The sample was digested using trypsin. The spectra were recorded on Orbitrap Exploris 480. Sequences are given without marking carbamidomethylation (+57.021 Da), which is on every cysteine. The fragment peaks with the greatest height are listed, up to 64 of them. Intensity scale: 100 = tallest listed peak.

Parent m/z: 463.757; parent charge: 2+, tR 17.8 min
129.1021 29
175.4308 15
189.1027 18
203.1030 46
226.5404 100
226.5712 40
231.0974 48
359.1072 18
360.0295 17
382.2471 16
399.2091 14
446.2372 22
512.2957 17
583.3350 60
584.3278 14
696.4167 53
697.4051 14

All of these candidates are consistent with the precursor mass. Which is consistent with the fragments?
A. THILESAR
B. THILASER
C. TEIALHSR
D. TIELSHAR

The answer is C.

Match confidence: very high
Peak assignments: 583.3350 y5, 696.4167 y6, 231.0974 b2, 203.1030 a2, 512.2957 y4, 399.2091 y3